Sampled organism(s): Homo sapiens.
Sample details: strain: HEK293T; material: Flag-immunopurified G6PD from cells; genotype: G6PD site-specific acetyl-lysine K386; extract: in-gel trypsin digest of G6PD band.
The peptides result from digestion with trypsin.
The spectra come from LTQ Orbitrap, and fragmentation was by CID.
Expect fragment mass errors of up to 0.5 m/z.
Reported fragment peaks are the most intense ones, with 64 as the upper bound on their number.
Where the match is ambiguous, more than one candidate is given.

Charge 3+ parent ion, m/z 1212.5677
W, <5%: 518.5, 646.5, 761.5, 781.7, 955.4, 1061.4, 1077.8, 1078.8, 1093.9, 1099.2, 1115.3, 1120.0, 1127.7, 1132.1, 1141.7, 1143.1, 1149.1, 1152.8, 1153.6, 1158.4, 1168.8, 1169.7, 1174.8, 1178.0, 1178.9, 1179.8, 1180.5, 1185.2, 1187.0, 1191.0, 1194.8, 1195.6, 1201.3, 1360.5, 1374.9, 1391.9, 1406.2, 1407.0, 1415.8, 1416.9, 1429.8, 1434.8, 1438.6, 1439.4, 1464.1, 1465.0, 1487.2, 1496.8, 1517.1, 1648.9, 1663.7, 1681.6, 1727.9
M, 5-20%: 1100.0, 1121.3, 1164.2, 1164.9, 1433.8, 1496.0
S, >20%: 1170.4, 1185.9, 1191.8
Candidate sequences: {"DVMQNHLLQM[Dioxidation]LC[Carbamidomethyl]LVAM[Oxidation]EKPASTNSDDVRDEK": 0.15, "DVM[Dioxidation]QNHLLQMLC[Carbamidomethyl]LVAM[Oxidation]EKPASTNSDDVRDEK": 0.15}
Observed mass: 3634.681 Da
Fragment ions (first sequence):
646.5,y5
761.5,y6
1433.8,y13
1185.9,b20^2+
1438.6,b25^2+
1496.0,b26^2+
1121.3,b29^3+
1164.2,b30^3+
1434.8,y13 isotope